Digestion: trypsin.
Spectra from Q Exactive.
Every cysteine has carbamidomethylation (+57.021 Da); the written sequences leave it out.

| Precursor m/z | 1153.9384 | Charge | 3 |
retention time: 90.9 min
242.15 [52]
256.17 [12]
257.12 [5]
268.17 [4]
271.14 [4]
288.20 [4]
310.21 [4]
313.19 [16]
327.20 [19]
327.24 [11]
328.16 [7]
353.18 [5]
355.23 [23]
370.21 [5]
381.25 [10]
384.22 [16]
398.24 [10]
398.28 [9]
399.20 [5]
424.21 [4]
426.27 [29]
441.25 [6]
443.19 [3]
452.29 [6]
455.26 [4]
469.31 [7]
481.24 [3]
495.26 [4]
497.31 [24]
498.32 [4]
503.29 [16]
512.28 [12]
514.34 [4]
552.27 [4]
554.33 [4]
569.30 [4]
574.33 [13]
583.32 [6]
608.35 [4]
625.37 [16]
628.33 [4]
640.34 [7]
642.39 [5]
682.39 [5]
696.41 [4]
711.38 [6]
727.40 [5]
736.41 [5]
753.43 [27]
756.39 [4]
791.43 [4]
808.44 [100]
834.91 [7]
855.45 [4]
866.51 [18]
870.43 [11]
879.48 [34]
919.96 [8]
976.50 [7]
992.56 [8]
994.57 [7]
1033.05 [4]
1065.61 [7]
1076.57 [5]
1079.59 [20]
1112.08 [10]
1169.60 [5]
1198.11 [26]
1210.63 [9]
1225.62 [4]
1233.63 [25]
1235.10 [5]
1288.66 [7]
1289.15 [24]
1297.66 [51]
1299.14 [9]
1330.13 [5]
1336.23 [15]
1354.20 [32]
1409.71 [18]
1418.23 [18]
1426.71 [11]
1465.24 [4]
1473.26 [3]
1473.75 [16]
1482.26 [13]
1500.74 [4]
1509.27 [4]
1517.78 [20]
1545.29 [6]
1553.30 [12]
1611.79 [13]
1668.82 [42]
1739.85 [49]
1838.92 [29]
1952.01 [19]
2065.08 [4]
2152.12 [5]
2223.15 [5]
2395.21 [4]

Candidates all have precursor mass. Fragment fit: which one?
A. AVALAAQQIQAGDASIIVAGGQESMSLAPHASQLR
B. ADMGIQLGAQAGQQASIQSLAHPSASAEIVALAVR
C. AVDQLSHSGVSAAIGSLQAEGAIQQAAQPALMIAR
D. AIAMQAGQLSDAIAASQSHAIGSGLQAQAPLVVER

A

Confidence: 99%
Matched peaks: 808.44: y7; 242.15: b3; 1297.66: y12; 1739.85: y17; 1668.82: y16; 879.48: y8; 1354.20: y27(2+); 426.27: b5; 1838.92: y18; 753.43: b8; 1198.11: y24(2+); 1233.63: y25(2+); 1289.15: y26-NH3(2+); 497.31: b6; 355.23: b4; 1079.59: y10; 1517.78: y30(2+); 327.20: int(ALAA); 1952.01: y19; 866.51: b9; 1418.23: y28(2+); 1409.71: y28-NH3(2+); 625.37: b7; 1473.75: y29-NH3(2+); 313.19: int(IQA); 503.29: y4; 384.22: int(LAAQ); 1611.79: y15; 1482.26: y29(2+); 574.33: y5; 1553.30: y31(2+); 256.17: int(ALA); 870.43: y17(2+); 1426.71: y13; 327.24: a4; 1112.08: y22(2+); 398.28: a5; 1210.63: y11; 919.96: y18(2+); 992.56: y9; 976.50: y19(2+); 1065.61: b11; 834.91: y16(2+); 469.31: a6; 994.57: b10; 328.16: int(AQQ); 711.38: y6; 441.25: int(AQQI); 2152.12: y21; 2223.15: y22; 1076.57: y21(2+); 370.21: int(QQI); 399.20: int(AAQQ); 257.12: int(QQ); 1169.60: y23(2+); 1509.27: y30-NH3(2+); 2065.08: y20; 288.20: y2; 2395.21: y24; 1033.05: y20(2+); 271.14: int(AAQ)